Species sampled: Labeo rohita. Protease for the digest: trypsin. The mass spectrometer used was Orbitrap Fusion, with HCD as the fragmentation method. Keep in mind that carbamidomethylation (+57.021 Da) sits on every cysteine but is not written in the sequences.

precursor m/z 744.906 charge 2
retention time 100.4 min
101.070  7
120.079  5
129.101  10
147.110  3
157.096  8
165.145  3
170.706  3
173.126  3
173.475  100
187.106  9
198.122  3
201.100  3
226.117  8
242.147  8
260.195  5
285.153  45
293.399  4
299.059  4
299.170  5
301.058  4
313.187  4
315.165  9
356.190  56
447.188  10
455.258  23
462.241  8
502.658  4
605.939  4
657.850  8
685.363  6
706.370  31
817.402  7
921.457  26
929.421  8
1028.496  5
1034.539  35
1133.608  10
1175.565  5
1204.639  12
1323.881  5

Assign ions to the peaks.
m/z 101.070: immonium Q
m/z 120.079: immonium F
m/z 129.101: a1
m/z 147.110: y1
m/z 157.096: b1
m/z 198.122: int. QP-CO
m/z 226.117: int. QP
m/z 260.195: y2
m/z 285.153: b2
m/z 299.170: int. QAV
m/z 356.190: b3
m/z 455.258: b4
m/z 657.850: y12-H2O++
m/z 706.370: y6
m/z 817.402: y7-NH3
m/z 921.457: y8
m/z 1034.539: y9
m/z 1133.608: y10
m/z 1204.639: y11

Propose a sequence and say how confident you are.
(+43.01)-LQAVLSQPFSDLK
Posterior probability: 90%

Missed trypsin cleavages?
Zero missed sites.

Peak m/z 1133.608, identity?
The peak at m/z 1133.608 comes from y10, that is, the last 10 residues (VLSQPFSDLK), charge 1+.

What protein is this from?
Dolichyl-diphosphooligosaccharide--protein glycosyltransferase subunit 2 (H4Q32_023586, A0ABQ8M8V6), residues 36 to 48.

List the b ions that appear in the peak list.
b1, b2, b3 and b4.